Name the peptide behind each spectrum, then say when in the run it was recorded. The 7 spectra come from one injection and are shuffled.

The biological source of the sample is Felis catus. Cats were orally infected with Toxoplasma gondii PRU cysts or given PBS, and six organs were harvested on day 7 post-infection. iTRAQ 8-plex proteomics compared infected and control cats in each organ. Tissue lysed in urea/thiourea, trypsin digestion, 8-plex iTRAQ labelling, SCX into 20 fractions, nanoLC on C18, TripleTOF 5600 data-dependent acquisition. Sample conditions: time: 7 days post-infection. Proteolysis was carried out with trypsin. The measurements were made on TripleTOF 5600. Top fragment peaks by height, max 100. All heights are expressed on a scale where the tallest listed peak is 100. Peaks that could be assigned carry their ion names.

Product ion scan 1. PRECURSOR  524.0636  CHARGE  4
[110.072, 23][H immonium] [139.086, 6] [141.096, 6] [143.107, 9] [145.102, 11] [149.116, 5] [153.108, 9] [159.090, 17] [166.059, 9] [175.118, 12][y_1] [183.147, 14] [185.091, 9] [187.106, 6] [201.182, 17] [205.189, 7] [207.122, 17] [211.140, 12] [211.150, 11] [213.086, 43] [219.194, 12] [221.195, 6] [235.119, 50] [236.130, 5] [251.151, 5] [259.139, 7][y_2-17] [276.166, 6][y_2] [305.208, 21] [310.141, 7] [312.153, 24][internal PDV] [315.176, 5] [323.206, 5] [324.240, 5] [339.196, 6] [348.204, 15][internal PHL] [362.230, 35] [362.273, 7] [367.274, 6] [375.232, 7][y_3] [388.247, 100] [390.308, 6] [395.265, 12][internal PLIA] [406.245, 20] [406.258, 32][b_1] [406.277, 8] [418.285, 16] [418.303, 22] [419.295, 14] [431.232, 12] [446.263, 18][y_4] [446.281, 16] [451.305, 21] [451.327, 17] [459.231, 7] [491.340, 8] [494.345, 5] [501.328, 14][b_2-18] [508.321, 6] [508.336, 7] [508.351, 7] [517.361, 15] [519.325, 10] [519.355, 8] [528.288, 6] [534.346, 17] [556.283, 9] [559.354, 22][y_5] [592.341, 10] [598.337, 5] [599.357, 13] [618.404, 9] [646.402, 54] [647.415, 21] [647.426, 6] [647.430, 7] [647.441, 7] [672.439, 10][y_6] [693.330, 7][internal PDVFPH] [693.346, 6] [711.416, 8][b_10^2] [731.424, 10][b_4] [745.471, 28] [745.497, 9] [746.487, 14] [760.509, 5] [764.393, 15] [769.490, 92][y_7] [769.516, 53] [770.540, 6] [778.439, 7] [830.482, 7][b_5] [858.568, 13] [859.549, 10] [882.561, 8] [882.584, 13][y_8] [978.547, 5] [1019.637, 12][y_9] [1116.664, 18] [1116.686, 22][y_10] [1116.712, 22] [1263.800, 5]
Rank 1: (itraq8)-TIPDVFPHLPLIAVTR
Confidence: 0.99
RT (min): 49.7

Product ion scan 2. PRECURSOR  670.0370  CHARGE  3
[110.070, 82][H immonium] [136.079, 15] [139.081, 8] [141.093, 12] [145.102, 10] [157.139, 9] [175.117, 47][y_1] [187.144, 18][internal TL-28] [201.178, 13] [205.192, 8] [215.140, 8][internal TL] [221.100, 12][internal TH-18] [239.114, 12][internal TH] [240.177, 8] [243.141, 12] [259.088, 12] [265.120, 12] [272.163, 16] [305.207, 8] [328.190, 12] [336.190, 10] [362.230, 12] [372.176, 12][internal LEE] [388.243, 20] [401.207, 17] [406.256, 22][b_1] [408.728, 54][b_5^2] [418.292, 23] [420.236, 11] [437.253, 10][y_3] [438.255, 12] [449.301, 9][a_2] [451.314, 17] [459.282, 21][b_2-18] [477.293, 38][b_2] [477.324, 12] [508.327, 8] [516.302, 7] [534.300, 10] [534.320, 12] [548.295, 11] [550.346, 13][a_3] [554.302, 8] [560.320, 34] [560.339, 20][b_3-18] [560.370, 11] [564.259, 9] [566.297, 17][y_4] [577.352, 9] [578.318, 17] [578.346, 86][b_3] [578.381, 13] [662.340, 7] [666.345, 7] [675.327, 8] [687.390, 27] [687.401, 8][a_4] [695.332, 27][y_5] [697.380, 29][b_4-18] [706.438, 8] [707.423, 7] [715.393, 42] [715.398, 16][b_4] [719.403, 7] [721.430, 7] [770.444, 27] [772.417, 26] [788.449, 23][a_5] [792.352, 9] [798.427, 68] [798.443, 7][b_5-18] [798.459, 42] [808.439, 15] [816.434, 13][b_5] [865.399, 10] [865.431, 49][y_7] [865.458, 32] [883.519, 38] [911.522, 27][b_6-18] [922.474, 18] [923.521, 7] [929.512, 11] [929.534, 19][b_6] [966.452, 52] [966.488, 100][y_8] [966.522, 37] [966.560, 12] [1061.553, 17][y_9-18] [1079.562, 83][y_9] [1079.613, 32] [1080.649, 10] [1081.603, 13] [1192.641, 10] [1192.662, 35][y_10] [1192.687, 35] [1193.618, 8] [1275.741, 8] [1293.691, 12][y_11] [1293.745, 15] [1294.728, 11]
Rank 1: (itraq8)-TATHTLITGLEEYVR
Confidence: 0.99
RT (min): 44.0

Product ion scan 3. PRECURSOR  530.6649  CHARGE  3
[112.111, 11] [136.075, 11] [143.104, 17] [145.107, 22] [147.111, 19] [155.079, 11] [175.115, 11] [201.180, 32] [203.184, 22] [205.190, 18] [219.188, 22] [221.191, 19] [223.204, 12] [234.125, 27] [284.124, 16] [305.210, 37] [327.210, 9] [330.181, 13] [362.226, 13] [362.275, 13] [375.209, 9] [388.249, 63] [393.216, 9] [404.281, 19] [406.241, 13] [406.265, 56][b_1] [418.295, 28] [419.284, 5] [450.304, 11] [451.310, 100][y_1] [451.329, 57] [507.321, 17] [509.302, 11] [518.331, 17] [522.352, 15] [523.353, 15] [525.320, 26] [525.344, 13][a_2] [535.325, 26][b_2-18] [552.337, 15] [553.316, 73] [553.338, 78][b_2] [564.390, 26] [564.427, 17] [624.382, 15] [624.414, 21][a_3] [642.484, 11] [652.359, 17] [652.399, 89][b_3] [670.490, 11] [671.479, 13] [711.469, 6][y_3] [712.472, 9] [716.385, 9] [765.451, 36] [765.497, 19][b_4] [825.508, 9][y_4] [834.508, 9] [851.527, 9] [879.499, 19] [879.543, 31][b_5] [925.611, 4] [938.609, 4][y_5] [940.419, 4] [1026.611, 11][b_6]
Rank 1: (itraq8)-TFVLNFIK(itraq8)
Confidence: 0.99
RT (min): 46.4

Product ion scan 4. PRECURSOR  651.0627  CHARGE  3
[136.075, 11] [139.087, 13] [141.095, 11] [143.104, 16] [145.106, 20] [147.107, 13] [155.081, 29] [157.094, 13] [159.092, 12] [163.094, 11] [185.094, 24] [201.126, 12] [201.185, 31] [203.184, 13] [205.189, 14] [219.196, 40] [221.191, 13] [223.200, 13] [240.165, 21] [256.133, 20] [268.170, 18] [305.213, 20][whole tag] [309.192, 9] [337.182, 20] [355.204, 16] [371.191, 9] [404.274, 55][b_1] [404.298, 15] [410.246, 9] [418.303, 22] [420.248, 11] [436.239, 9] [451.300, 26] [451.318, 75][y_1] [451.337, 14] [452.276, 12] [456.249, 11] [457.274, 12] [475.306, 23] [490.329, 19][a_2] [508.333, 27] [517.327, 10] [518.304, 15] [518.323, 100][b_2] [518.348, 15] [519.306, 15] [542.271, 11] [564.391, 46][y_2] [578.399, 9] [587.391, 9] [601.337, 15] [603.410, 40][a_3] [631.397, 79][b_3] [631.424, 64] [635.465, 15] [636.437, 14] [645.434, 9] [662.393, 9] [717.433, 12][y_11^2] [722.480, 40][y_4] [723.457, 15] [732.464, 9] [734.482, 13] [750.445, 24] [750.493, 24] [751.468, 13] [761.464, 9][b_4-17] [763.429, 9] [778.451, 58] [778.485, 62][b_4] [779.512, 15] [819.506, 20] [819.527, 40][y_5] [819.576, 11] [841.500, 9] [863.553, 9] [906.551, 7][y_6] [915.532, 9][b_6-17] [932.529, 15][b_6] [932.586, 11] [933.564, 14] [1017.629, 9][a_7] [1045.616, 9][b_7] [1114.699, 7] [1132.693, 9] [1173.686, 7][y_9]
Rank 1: (itraq8)-VNLFPGLSPSALK(itraq8)
Confidence: 0.99
RT (min): 45.3

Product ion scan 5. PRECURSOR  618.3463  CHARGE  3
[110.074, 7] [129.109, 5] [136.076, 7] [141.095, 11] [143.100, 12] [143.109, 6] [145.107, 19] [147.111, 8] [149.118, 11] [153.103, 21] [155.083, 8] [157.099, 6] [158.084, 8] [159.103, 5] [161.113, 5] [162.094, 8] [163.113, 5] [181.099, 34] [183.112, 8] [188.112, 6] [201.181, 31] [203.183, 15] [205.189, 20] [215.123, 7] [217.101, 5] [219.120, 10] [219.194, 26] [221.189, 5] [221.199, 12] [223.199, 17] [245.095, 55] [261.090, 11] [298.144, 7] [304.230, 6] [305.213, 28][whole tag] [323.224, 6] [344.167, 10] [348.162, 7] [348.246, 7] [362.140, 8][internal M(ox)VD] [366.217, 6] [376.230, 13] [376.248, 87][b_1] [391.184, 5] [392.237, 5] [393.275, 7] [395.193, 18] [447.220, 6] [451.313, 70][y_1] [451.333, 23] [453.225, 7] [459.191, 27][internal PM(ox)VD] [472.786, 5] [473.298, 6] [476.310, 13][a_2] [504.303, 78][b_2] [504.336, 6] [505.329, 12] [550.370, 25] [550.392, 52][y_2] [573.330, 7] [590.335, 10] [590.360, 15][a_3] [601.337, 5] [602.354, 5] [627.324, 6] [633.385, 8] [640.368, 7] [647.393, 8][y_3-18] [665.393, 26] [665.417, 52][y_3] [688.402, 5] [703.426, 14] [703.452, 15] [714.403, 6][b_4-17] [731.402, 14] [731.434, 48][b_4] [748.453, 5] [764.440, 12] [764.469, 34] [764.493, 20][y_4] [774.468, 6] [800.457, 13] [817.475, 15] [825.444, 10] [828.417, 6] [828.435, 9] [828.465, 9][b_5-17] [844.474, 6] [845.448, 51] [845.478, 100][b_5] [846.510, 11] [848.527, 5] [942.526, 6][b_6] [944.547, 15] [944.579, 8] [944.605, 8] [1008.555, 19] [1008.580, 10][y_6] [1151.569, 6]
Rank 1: (itraq8)-AQNLNPM(ox)VDVK(itraq8)
Confidence: 0.99
RT (min): 25.3

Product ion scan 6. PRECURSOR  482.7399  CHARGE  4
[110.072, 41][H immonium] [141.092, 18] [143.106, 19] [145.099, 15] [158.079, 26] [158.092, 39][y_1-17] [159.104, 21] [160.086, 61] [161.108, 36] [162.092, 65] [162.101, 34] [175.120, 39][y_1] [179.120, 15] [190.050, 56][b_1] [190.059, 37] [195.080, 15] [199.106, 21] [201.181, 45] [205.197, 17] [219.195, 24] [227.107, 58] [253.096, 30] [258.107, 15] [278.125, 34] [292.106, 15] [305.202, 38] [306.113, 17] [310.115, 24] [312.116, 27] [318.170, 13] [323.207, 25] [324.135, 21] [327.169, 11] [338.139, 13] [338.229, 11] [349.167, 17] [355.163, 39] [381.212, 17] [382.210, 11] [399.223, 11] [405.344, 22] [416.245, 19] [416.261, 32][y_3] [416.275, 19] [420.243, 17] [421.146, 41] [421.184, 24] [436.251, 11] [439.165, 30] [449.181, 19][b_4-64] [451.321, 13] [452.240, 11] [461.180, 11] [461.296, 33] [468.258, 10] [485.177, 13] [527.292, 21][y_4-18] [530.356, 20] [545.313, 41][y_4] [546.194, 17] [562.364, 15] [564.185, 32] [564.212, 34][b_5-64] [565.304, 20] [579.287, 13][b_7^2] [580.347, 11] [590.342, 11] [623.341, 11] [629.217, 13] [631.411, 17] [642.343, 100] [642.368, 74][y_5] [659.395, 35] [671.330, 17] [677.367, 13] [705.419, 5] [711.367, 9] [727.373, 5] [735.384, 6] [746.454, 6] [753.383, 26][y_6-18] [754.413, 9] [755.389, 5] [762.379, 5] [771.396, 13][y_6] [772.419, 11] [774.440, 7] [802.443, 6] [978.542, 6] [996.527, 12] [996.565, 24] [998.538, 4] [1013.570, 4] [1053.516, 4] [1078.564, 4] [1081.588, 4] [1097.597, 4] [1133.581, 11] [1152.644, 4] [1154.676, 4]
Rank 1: (ac)-M(ox)EGHDPK(itraq8)EPEQLR
Confidence: 0.98
RT (min): 17.9

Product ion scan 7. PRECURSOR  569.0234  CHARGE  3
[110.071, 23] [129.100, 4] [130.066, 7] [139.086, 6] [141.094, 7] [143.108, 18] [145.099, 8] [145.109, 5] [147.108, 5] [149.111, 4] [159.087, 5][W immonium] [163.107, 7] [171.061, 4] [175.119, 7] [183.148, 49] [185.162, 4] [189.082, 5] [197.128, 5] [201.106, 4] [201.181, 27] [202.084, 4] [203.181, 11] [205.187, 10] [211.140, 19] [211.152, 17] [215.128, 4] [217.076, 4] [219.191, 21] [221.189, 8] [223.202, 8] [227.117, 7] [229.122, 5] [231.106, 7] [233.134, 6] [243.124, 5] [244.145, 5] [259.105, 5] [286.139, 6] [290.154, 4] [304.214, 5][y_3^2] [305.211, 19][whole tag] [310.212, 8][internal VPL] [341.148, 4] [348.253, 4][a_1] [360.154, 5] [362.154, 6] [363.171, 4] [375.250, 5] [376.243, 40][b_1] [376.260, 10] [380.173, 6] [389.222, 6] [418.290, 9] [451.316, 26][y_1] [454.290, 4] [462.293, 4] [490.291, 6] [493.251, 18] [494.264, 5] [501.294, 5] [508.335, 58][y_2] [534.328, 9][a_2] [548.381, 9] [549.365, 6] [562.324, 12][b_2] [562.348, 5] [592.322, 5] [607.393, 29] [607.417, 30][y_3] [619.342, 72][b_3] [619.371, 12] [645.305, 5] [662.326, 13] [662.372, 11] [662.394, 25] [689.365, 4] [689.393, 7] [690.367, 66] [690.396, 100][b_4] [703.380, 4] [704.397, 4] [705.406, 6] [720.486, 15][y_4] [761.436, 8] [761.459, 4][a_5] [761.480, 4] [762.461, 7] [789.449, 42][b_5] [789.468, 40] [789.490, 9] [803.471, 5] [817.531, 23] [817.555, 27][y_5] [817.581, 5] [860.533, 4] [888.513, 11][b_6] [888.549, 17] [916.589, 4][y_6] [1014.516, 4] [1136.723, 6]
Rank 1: (itraq8)-AWGAVVPLVGK(itraq8)
Confidence: 0.99
RT (min): 42.0